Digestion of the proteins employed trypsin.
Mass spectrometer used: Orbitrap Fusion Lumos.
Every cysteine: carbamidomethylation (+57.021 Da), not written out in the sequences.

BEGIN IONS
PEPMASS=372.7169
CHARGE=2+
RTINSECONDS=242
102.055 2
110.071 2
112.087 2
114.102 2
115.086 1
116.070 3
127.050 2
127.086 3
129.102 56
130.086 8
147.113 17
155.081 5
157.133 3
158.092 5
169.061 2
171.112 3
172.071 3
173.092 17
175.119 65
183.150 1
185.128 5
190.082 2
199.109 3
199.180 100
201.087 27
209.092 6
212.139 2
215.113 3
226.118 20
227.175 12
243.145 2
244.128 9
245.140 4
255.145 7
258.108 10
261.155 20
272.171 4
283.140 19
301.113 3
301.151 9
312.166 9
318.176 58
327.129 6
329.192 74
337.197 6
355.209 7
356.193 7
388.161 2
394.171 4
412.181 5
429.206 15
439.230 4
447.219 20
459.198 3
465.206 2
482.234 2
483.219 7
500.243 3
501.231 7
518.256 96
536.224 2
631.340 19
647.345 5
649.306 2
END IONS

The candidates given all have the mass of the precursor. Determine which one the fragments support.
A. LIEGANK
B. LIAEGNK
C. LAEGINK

B = LIAEGNK. Series b and y, matched ions: 5 for A, 7 for B and 4 for C.

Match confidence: confident, 99%
Identified fragments:
- 147.11: y1
- 261.16: y2
- 318.18: y3
- 447.22: y4
- 518.26: y5
- 631.34: y6
- 227.18: b2
- 129.10: y1-H2O
- 130.09: y1-NH3
- 243.15: y2-H2O
- 244.13: y2-NH3
- 301.15: y3-NH3
- 429.21: y4-H2O
- 500.24: y5-H2O
- 501.23: y5-NH3
- 199.18: a2
- 157.13: int. IA-CO
- 172.07: int. GN
- 173.09: int. AE-CO
- 185.13: int. IA
- 201.09: int. AE
- 258.11: int. AEG
- 301.11: int. EGN
- 102.06: immonium E